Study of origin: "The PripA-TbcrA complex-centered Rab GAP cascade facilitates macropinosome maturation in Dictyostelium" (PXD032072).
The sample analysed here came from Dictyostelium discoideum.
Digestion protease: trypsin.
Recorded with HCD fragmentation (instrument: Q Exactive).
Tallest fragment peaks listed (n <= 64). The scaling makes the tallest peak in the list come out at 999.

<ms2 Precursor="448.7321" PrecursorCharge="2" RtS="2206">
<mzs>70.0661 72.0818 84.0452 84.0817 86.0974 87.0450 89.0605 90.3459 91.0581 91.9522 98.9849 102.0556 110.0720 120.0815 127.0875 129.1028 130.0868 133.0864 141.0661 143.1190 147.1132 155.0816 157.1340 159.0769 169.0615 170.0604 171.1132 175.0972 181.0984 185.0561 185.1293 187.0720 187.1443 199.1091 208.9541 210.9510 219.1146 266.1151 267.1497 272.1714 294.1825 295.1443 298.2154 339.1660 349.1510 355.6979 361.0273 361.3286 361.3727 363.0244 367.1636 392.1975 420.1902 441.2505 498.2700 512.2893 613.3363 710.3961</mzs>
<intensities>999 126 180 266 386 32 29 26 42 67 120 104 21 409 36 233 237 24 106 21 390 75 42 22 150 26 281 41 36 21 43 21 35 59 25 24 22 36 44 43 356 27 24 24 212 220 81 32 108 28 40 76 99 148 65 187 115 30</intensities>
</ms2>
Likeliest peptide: EGPTAFFK
Match probability: 0.99
PTMs: none
Elemental formula: C43H61N9O12
Theoretical neutral mass: 895.4440 Da
Cleavages seen: 6 of 7
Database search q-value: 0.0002
Neutral mass: 895.450 Da
Annotated peaks: 70.07: immonium P, 84.05: immonium E-H2O, 84.08: immonium K-NH3, 102.06: a(1), 120.08: immonium F, 127.09: int GP-CO, 129.10: y(1)-H2O, 130.09: y(1)-NH3, 147.11: y(1), 155.08: int GP, 159.08: a(2), 169.06: b(2)-H2O, 171.11: int PT-CO, 181.10: int PT-H2O, 187.07: b(2), 199.11: int PT, 219.11: int AF, 266.12: b(3)-H2O, 267.15: int FF-CO, 294.18: y(2), 295.14: int FF, 355.70: y(6)++, 367.16: b(4)-H2O, 441.25: y(3), 512.29: y(4), 613.34: y(5), 710.40: y(6)